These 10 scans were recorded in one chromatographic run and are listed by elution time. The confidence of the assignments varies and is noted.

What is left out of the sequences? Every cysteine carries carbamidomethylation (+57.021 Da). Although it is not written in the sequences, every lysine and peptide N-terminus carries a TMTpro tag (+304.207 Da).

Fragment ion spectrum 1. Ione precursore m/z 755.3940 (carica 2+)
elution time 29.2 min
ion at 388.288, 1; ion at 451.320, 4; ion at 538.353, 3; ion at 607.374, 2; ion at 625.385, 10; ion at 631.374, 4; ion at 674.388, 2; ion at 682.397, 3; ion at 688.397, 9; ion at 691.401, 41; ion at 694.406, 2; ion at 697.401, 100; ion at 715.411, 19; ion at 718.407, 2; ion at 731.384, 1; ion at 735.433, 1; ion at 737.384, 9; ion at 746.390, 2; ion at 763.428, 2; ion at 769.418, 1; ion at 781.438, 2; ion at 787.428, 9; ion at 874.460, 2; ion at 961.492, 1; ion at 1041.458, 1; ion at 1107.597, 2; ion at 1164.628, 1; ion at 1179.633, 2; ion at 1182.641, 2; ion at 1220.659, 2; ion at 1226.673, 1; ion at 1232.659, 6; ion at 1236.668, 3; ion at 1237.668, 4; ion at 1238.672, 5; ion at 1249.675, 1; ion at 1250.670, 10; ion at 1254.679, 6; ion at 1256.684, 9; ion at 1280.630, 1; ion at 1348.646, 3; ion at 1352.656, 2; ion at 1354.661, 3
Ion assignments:
451.320  y1
538.353  y2
607.374  y3-H2O
625.385  y3
746.390  precursor-H2O++
787.428  b5-H3PO4
874.460  b6-H3PO4
961.492  b7-H3PO4
1041.458  b7-H2O
Call: T[Phospho]GENVSSK - leaning
Neutral mass: 1508.773 Da

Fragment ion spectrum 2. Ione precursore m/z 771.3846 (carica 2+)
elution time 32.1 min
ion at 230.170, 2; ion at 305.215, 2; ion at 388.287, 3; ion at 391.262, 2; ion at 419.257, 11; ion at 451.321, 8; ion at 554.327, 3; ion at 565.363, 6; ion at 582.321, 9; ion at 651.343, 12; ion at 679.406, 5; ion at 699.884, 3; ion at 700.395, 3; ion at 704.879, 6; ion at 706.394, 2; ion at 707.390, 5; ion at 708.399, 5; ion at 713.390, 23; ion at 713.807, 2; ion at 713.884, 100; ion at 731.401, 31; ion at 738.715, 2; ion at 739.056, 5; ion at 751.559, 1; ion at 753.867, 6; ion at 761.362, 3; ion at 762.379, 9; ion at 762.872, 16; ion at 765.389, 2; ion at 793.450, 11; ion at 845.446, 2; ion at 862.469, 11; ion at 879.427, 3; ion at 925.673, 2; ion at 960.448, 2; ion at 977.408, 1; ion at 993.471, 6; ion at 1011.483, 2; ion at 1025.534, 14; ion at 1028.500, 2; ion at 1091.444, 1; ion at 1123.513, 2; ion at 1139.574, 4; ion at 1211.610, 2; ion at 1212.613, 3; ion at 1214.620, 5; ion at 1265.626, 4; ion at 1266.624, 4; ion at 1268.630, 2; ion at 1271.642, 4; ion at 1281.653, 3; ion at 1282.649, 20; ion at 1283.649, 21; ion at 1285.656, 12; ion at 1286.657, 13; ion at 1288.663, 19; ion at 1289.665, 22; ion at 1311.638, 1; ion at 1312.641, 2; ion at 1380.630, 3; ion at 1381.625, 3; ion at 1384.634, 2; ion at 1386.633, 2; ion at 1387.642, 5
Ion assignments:
305.215  cleaved tag
391.262  a1
419.257  b1
451.321  y1
554.327  a2
565.363  y2
582.321  b2
651.343  b3-H3PO4
679.406  y3
762.379  precursor-H2O++
762.872  precursor-NH3++
765.389  b4-H3PO4
793.450  y4
862.469  y5-H3PO4
879.427  b5-H3PO4
960.448  y5
977.408  b5
993.471  b6-H3PO4
1025.534  y6-H3PO4
1091.444  b6
1123.513  y6
Call: NYS[Phospho]NNNK - fairly confident
Chemical formula: C50[13C]14H103N14[15N]4O23P
Precursor error: +0.9 ppm
Cleavages seen: 6 of 6
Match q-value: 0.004
Species: Plasmodium falciparum
Neutral mass: 1540.755 Da

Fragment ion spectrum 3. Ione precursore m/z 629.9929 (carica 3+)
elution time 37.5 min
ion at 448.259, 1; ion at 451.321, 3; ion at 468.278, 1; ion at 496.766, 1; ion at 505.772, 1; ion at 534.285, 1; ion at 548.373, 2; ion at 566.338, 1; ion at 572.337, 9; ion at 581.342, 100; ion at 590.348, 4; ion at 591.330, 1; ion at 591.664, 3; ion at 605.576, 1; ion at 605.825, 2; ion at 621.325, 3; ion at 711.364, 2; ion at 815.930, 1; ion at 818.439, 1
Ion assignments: nothing assigned
Call: no confident match
Neutral mass: 1886.957 Da

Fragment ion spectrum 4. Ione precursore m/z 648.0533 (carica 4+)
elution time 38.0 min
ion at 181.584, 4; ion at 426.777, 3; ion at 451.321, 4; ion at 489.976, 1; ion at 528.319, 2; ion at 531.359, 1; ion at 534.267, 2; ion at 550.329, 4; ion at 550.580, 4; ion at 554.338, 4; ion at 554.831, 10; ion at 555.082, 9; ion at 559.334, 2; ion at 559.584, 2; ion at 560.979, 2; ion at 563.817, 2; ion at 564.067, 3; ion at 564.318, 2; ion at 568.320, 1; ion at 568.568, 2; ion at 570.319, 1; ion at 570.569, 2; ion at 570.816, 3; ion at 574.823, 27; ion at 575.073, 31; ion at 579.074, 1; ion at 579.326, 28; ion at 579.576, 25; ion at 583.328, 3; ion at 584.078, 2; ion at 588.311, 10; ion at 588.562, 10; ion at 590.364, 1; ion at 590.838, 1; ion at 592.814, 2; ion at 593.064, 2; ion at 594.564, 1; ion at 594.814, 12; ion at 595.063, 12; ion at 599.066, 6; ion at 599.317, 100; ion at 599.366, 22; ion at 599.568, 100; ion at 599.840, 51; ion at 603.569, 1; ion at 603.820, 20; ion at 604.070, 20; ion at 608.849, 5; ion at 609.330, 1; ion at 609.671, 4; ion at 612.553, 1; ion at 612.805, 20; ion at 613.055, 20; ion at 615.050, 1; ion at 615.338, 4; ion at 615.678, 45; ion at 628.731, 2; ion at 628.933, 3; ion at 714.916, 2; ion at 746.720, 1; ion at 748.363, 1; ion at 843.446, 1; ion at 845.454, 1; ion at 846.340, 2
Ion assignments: nothing assigned
Call: unidentified
Neutral mass: 2588.184 Da

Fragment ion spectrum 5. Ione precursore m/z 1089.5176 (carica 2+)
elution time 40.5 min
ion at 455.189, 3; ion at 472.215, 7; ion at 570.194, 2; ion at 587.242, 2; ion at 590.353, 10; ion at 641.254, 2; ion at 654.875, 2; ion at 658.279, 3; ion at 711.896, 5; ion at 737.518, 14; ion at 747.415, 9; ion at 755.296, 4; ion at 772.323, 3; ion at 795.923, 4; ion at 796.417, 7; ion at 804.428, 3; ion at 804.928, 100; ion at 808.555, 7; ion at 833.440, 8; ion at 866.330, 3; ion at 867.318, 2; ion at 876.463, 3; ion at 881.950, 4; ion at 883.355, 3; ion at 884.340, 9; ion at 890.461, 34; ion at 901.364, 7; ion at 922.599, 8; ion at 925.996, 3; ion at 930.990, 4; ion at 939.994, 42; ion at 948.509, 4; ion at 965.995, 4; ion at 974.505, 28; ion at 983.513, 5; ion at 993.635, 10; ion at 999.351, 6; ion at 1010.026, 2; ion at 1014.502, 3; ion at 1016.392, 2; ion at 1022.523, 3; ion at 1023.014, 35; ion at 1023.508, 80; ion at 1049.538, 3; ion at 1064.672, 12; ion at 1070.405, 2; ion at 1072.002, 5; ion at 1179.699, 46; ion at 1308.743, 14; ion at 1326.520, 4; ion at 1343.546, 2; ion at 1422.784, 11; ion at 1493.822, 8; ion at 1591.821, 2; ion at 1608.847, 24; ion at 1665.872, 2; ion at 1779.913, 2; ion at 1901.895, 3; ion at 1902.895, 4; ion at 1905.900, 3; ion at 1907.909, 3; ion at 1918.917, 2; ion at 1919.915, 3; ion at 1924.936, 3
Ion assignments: nothing assigned
Call: no confident match
Neutral mass: 2177.021 Da

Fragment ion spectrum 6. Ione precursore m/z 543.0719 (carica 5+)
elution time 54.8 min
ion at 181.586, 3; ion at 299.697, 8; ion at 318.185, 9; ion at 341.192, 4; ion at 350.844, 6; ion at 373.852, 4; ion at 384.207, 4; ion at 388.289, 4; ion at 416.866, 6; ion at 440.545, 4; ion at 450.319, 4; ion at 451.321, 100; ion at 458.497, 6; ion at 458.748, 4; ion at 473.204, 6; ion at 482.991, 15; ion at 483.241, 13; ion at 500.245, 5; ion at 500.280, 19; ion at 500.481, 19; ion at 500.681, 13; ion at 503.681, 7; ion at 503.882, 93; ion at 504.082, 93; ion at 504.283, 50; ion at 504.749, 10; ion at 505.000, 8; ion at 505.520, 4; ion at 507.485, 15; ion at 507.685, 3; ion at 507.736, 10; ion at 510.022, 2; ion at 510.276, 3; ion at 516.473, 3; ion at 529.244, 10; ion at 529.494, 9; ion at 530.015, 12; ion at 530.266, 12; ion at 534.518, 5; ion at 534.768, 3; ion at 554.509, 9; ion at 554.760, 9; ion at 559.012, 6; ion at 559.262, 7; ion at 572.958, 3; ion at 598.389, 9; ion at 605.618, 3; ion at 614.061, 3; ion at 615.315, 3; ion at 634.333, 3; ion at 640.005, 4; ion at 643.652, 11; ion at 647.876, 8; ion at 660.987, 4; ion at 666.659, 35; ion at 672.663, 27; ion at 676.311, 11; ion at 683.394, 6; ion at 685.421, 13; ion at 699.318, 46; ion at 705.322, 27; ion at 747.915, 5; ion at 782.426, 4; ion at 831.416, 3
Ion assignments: nothing assigned
Call: unknown
Neutral mass: 2710.323 Da

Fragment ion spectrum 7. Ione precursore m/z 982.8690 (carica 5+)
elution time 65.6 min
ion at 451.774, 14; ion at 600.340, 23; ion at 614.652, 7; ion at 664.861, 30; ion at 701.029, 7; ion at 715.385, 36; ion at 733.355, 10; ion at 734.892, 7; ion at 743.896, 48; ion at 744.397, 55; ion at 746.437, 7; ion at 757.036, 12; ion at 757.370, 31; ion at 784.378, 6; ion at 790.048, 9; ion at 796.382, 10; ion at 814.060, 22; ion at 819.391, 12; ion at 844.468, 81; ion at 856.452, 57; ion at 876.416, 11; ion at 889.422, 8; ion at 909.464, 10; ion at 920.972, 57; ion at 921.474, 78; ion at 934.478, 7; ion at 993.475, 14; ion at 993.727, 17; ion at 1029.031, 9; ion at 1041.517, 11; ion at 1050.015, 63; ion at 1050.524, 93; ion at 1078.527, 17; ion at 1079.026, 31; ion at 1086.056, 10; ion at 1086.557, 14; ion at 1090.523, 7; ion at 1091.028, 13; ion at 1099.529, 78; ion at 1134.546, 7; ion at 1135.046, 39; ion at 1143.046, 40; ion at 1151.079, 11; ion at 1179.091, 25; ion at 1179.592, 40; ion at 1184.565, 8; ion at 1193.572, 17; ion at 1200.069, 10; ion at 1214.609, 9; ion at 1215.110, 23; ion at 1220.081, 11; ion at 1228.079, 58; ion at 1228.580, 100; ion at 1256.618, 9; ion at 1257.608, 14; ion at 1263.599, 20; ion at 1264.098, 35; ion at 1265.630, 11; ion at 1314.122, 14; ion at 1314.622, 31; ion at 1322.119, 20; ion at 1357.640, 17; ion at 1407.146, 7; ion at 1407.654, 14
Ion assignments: nothing assigned
Call: no confident match
Neutral mass: 4909.309 Da

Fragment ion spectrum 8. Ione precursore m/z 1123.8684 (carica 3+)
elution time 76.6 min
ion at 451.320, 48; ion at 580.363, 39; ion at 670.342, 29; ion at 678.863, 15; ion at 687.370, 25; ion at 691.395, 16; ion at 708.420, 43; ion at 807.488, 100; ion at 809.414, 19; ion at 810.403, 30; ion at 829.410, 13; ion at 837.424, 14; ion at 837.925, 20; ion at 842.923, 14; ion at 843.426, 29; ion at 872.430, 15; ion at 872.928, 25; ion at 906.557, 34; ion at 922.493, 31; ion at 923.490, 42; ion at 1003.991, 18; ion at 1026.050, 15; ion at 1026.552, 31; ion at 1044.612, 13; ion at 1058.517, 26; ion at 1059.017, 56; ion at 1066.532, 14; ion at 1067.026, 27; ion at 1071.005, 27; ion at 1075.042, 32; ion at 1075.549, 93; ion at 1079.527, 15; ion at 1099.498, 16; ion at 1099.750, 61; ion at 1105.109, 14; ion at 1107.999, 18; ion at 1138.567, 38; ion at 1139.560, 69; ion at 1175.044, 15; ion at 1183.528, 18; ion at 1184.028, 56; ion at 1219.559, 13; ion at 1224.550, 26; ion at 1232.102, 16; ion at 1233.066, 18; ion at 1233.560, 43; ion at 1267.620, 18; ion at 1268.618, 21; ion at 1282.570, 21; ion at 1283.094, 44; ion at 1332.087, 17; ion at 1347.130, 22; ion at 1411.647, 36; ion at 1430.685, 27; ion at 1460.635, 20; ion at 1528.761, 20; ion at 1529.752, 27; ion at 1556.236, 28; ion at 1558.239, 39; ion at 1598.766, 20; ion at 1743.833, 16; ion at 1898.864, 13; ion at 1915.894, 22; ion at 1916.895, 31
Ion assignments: nothing assigned
Call: unknown
Neutral mass: 3368.583 Da

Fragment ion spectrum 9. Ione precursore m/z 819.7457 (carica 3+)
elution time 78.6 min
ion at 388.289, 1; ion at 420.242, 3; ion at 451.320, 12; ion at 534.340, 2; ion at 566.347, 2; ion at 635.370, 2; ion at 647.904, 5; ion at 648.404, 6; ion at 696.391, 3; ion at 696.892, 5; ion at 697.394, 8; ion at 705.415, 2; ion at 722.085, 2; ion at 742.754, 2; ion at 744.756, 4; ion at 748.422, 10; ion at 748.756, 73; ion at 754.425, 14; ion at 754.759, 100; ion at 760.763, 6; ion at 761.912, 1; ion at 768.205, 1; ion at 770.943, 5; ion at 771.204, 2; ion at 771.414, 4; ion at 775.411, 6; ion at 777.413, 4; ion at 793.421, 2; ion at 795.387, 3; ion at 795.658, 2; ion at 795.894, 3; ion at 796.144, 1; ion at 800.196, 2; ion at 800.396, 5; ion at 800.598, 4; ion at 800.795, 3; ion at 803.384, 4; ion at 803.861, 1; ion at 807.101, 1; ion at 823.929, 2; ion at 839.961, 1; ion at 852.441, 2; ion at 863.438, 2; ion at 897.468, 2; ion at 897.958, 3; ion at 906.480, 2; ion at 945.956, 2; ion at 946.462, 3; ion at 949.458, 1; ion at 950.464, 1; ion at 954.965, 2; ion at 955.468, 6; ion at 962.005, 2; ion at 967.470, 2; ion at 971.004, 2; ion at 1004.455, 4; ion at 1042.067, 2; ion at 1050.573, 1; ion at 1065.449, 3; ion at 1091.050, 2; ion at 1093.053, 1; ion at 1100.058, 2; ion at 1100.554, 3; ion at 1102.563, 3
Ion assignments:
420.242  b1
451.320  y1
534.340  y4-H3PO4++
566.347  y2
635.370  y3-H3PO4
647.904  y6-H3PO4++
648.404  y6-H3PO4++ M+1
696.391  b3
696.892  y6++
697.394  y6++ M+1
705.415  y7-H3PO4++
852.441  b5-H3PO4
954.965  b11-H3PO4++
967.470  b6-H3PO4
1065.449  b6
Call: DIYS[Phospho]SDNIKS[Phospho]DK - tentative / DIYSS[Phospho]DNIKS[Phospho]DK - tentative
These differ only in where the modification sits.
Species: Plasmodium falciparum
Neutral mass: 2456.215 Da

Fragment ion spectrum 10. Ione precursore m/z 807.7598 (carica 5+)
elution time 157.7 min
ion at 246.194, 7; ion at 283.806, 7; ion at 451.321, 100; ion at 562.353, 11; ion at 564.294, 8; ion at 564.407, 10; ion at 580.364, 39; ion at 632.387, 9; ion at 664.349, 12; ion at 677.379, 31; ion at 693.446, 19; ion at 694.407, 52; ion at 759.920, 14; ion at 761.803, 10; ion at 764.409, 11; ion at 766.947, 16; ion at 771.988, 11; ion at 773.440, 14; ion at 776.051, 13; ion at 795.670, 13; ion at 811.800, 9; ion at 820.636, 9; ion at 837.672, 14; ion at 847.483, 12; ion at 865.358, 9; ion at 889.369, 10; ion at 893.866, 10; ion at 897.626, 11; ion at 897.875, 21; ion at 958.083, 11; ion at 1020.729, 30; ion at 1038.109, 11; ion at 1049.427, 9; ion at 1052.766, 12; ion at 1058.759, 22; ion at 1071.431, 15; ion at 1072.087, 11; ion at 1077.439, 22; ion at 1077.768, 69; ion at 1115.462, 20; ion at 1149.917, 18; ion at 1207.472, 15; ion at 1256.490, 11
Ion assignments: nothing assigned
Call: none found
Neutral mass: 4033.763 Da

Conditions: The sample originates from Plasmodium falciparum 3D7. Experimental condition: strain: 3D7; material: schizonts; treatment: compound 2 for 2 h then washout for 15 min; extract: phosphopeptides (SMOAC TiO2 and Fe-NTA), high pH reversed-phase fraction; tmt mix: PKG-GFP control, pkg T695A and pkg T695E lines (rapamycin treated), 3 biological x 2 technical replicates; fraction: 4. The digesting enzyme was trypsin. Fragmentation: CID; instrument: Orbitrap Eclipse.